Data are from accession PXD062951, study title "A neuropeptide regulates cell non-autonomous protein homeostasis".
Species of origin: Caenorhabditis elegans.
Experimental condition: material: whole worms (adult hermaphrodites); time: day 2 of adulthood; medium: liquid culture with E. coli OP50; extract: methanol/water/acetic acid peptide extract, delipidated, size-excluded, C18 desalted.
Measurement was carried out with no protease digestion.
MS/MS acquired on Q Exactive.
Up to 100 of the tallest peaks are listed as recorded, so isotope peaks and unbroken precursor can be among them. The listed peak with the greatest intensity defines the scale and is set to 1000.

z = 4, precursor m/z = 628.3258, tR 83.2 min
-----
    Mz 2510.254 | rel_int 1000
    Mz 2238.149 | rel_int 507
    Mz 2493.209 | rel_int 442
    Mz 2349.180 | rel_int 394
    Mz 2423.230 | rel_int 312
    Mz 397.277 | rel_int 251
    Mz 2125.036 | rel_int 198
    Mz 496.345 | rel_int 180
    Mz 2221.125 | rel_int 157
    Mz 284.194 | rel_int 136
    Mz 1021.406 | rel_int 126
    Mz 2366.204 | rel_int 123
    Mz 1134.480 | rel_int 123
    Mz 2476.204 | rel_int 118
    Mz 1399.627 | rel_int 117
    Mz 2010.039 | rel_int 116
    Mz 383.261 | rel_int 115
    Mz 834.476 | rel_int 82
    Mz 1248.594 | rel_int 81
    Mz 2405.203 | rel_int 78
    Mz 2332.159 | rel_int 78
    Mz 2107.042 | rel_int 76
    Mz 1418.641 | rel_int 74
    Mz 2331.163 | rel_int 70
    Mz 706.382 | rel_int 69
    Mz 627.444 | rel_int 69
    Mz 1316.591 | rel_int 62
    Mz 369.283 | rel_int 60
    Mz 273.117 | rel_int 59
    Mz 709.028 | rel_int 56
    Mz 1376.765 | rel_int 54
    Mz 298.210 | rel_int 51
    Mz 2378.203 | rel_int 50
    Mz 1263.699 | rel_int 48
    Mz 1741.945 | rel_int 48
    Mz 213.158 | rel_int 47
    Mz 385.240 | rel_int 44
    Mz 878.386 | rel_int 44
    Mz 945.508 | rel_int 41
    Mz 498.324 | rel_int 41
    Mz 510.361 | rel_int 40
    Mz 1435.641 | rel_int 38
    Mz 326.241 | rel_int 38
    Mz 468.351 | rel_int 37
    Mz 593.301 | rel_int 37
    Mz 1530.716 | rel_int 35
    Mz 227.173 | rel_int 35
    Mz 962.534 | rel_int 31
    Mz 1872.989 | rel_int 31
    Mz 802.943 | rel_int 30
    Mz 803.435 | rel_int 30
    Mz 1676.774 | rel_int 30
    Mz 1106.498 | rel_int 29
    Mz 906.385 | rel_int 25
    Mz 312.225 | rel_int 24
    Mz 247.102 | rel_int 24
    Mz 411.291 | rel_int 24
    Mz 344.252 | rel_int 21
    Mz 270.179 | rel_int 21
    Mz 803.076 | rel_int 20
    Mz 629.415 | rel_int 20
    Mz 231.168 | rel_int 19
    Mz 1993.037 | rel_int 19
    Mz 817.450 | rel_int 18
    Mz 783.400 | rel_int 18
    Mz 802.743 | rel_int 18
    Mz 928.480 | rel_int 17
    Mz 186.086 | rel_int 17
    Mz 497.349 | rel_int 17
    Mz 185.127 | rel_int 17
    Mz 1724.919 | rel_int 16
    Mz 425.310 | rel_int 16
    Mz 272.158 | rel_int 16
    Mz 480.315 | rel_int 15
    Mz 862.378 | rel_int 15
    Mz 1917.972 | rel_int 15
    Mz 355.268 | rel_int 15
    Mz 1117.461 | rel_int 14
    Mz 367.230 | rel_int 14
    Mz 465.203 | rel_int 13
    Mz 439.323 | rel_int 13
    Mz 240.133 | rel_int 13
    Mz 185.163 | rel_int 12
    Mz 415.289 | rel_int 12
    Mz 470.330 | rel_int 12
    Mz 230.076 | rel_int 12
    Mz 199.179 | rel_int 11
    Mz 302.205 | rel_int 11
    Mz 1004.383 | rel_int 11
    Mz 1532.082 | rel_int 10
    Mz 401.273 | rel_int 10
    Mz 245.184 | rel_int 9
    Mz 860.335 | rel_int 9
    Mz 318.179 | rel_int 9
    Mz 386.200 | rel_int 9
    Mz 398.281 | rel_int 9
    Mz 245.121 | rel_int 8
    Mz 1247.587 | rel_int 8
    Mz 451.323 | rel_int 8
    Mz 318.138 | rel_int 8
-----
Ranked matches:
- SGQLDHMHDLLSTLQKLKFANN - high, 99%
Chemical formula: C109H176N32O34S | Monoisotopic mass: 2509.2747 Da | Intensity explained: 61% | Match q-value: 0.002 | Protein match: FMRFamide-like neuropeptides 11 (flp-11, Q21156) | Location: 88-109 | Precursor neutral mass: 2509.274 Da | Stretches of unproven order: S12-T13
Annotation:
m/z 2510.254: precursor
m/z 2238.149: y19
m/z 2349.180: y20-NH3
m/z 2423.230: y21
m/z 2221.125: y19-NH3
m/z 1021.406: b9
m/z 2366.204: y20
m/z 1134.480: b10
m/z 2010.039: y17
m/z 834.476: y7
m/z 2405.203: y21-H2O
m/z 2107.042: y18-H2O
m/z 1418.641: b13-NH3
m/z 706.382: y6
m/z 1316.591: b12-H2O
m/z 273.117: b3
m/z 709.028: y18+++
m/z 1376.765: y12
m/z 2378.203: b21
m/z 1263.699: y11
m/z 1741.945: y15
m/z 878.386: a8
m/z 945.508: y8-NH3
m/z 1435.641: b13
m/z 593.301: y5
m/z 1530.716: b14-H2O
m/z 227.173: int(LL)
m/z 962.534: y8
m/z 1872.989: y16
m/z 802.943: y14++
m/z 1676.774: b15
m/z 1106.498: a10
m/z 906.385: b8
m/z 247.102: y2
m/z 1993.037: y17-NH3
m/z 817.450: y7-NH3
m/z 928.480: y16-NH3++
m/z 186.086: int(GQ)
m/z 1724.919: y15-NH3
m/z 1917.972: b17
m/z 1117.461: b10-NH3
m/z 465.203: y4
m/z 230.076: y2-NH3
m/z 199.179: int(LL-CO)
m/z 1004.383: b9-NH3
m/z 386.200: b4
m/z 245.121: a3
m/z 1247.587: b11
m/z 318.138: y3